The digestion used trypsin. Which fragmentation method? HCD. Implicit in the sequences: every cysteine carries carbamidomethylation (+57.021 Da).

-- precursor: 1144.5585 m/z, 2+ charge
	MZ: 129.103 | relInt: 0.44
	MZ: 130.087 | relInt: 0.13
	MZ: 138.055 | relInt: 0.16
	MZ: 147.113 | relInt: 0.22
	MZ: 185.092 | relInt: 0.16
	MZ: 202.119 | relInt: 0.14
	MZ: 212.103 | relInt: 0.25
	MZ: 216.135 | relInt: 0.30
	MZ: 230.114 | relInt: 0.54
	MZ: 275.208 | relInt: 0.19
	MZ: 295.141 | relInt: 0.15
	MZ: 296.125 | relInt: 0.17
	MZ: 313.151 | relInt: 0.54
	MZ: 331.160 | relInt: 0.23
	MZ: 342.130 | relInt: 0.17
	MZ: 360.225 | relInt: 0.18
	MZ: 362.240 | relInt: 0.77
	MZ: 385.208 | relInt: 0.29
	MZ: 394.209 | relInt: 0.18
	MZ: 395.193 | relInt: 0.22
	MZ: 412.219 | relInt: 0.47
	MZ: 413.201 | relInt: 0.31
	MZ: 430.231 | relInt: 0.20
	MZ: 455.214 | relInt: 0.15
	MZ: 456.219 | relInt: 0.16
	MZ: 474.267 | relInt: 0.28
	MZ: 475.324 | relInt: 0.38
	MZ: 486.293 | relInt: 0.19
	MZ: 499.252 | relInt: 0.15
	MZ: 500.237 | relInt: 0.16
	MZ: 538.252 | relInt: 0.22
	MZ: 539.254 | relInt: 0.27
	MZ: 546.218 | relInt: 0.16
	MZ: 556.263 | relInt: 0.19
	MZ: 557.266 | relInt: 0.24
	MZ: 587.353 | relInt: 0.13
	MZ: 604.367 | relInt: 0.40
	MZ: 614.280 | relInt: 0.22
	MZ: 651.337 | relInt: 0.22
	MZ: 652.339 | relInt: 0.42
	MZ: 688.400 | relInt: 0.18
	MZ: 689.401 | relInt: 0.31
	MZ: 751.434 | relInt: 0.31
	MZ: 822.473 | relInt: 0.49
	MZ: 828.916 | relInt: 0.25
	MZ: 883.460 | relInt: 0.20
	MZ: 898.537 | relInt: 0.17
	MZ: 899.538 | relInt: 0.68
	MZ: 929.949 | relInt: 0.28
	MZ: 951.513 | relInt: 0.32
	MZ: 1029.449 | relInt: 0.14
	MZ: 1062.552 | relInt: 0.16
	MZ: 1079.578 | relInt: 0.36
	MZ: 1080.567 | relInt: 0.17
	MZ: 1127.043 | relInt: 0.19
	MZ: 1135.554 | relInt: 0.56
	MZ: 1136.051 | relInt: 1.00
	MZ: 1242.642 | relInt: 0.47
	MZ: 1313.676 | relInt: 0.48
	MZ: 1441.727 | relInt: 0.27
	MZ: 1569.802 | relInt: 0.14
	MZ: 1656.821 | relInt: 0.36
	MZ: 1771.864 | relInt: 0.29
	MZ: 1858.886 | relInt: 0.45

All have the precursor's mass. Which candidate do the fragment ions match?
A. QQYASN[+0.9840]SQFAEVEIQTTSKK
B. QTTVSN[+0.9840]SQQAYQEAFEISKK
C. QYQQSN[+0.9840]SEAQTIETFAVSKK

Candidate B.

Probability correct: 0.99
What each peak is: 129.103 (y1-18) | 130.087 (y1-17) | 147.113 (y1) | 202.119 (a2) | 212.103 (b2-18) | 216.135 (internal SK) | 230.114 (b2) | 275.208 (y2) | 313.151 (b3-18) | 331.160 (b3) | 362.240 (y3) | 412.219 (b4-18) | 413.201 (b4-17) | 430.231 (b4) | 475.324 (y4) | 499.252 (b5-18) | 500.237 (b5-17) | 604.367 (y5) | 614.280 (b6-18) | 751.434 (y6) | 822.473 (y7) | 828.916 (y14^2+) | 929.949 (y16^2+) | 951.513 (y8) | 1029.449 (b10-17) | 1062.552 (y9-17) | 1079.578 (y9) | 1135.554 (precursor-18^2+) | 1136.051 (precursor-17^2+) | 1242.642 (y10) | 1313.676 (y11) | 1441.727 (y12) | 1569.802 (y13) | 1656.821 (y14) | 1771.864 (y15) | 1858.886 (y16)